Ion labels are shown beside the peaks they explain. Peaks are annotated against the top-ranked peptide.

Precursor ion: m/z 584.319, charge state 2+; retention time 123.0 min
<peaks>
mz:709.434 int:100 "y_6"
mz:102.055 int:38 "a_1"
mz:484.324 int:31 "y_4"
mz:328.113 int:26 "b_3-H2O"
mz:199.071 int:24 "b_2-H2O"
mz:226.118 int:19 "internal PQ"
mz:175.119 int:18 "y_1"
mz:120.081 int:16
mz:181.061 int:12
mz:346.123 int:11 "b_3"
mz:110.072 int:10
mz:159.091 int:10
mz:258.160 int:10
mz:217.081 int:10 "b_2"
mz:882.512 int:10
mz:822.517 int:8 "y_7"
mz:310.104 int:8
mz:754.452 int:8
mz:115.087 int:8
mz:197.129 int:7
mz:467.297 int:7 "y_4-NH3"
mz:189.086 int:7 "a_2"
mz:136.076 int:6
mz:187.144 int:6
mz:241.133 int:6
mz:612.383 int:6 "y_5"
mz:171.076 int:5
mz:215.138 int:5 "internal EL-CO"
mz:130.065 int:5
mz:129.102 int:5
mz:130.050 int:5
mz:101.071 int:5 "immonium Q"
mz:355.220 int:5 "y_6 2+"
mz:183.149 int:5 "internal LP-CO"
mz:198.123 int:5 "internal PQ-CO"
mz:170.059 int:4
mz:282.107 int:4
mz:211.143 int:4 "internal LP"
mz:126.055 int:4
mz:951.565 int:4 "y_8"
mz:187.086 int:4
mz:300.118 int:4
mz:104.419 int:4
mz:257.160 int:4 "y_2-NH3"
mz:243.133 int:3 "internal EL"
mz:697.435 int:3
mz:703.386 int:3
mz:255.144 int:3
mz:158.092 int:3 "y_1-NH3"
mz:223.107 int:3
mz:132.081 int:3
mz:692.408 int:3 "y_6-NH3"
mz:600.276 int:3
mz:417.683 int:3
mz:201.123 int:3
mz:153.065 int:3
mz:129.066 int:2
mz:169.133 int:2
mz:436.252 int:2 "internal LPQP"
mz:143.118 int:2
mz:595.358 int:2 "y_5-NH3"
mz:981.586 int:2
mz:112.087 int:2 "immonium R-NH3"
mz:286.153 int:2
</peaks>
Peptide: ESELPQPLVR
ID confidence: 99%
Theoretical neutral mass: 1166.6295 Da | Share of listed intensity explained: 64% | Backbone bonds with an ion: 6 of 9 | Source protein: Ribosomal RNA small subunit methyltransferase H (rsmH, Q7WFR5) | Protein's organism: Bordetella bronchiseptica | Precursor neutral mass: 1166.623 Da

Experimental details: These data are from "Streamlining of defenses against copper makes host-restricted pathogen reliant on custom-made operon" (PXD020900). Taxonomy: Bordetella bronchiseptica. Experimental condition: material: cells; medium: Stainer-Scholte medium. Protein digestion was performed with trypsin. The mass spectrometer was Q Exactive.